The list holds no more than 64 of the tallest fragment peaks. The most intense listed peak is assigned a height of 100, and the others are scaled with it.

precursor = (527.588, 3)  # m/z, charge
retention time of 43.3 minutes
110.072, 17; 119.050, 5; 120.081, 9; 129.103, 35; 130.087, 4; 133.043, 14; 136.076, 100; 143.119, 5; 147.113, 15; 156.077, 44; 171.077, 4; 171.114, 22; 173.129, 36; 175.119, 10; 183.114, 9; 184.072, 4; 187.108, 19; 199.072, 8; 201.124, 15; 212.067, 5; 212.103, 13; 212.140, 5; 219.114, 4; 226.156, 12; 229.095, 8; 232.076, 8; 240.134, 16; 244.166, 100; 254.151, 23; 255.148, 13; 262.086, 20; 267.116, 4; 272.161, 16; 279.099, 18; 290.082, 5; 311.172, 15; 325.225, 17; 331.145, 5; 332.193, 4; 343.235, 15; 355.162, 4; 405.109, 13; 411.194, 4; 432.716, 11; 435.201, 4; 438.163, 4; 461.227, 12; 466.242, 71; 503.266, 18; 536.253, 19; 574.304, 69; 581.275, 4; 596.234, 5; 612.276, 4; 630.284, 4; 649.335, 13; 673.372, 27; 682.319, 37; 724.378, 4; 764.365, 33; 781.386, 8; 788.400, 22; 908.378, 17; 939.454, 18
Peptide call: NNKDGTYDVAC(cam)VPK (confidence 99%)
Formula: C66H105N19O24S | Share of listed intensity explained: 44% | Bond coverage: 9 of 13 | Taxon: Nematostella vectensis | Observed mass: 1579.742 Da
Peak labels: 147.113: y1, 244.166: y2, 343.235: y3, 503.266: y4, 574.304: y5, 673.372: y6, 788.400: y7, 229.095: b2, 630.284: b6, 908.378: b8, 129.103: y1-H2O, 130.087: y1-NH3, 226.156: y2-H2O, 325.225: y3-H2O, 212.067: b2-NH3, 612.276: b6-H2O, 331.145: internal VAC(cam), 133.043: imm. C(cam), 136.076: imm. Y

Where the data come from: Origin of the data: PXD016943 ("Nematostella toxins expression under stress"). Taxon: Nematostella vectensis. Sample conditions: material: whole polyps (3 females pooled); strain: North Carolina population; treatment: control (20 °C, normal conditions). Proteolytic enzyme: trypsin. The measurements used Q Exactive as the mass spectrometer and HCD for fragmentation.